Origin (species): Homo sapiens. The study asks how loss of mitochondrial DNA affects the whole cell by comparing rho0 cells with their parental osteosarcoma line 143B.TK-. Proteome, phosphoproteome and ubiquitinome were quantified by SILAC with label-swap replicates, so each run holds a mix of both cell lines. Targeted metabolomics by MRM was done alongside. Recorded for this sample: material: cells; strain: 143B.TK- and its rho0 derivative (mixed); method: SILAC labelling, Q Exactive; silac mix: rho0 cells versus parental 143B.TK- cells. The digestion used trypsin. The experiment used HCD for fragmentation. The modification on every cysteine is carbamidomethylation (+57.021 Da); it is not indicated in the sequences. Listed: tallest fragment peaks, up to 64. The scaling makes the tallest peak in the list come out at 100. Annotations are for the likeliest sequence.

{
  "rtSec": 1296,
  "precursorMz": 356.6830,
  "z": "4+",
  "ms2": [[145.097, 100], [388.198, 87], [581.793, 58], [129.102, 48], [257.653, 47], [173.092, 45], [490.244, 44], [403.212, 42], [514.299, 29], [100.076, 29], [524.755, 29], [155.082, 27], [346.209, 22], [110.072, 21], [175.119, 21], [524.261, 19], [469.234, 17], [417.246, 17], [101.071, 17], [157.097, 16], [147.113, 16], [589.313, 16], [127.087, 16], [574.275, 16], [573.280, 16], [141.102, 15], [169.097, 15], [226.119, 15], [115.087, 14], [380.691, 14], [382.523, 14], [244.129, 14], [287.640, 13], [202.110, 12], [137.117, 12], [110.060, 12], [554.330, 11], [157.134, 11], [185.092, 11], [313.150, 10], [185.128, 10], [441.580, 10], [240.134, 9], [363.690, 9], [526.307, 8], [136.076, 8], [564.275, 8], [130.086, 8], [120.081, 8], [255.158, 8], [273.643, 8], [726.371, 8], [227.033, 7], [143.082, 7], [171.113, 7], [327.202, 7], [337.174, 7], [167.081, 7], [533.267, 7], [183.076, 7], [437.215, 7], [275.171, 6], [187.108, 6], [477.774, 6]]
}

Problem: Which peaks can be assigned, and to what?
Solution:
m/z 101.071: imm(Q)
m/z 110.072: imm(H)
m/z 145.097: a2
m/z 155.082: b2-H2O
m/z 173.092: b2
m/z 175.119: y1
m/z 202.110: y3²⁺
m/z 226.119: b3-H2O
m/z 244.129: b3
m/z 363.690: y6²⁺
m/z 403.212: y3
m/z 490.244: y4
m/z 533.267: y9-H2O²⁺
m/z 581.793: y10-H2O²⁺
m/z 589.313: y5
m/z 726.371: y6

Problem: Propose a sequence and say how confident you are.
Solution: ATAPQTQHVSPMR [99%]

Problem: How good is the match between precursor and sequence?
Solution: Using the theoretical m/z of 356.6832, one obtains an error of -0.6 ppm.

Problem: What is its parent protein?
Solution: Elongation factor 1-delta (EEF1D, P29692), residues 124 to 136.

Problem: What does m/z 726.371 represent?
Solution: You are looking at y6 at m/z 726.371, which corresponds to the last 6 residues (HVSPMR), charge 1+.

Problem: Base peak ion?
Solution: m/z 145.097 = a2; the first 2 residues (AT), charge 1+, minus CO.